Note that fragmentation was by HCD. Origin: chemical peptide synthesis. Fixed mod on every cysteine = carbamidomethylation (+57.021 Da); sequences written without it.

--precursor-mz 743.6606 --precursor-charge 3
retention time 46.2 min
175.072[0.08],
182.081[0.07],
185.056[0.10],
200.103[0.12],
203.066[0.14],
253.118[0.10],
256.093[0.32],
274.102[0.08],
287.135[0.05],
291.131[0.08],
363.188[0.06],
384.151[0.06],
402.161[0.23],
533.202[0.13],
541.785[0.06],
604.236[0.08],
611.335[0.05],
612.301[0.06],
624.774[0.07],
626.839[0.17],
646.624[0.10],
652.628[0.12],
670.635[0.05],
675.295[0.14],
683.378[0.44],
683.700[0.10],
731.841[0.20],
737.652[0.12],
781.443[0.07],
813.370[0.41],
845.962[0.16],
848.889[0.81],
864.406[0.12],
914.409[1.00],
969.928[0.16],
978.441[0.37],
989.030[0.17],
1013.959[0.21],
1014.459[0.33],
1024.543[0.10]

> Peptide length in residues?
19 residues.

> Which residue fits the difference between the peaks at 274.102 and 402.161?
It works out to 128.059, which fits glutamine (Q) (residue mass 128.059).

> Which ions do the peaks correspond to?
363.188 (y3); 624.774 (y10++); 675.295 (y11++); 731.841 (y12++); 813.370 (y13++); 848.889 (y14++); 914.409 (y15++); 978.441 (y16++); 652.628 (y16+++); 1013.959 (y17++); 203.066 (b2); 274.102 (b3); 402.161 (b4); 533.202 (b5); 604.236 (b6); 969.928 (y16-NH3++); 185.056 (b2-H2O); 256.093 (b3-H2O); 384.151 (b4-H2O); 175.072 (a2); 737.652 (precursor-H2O+++); 200.103 (internal AQ); 287.135 (internal SAQ); 1014.459 (y17++ isotope)

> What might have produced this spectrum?
DSAQMAYLTHFEEDVESKE (99%)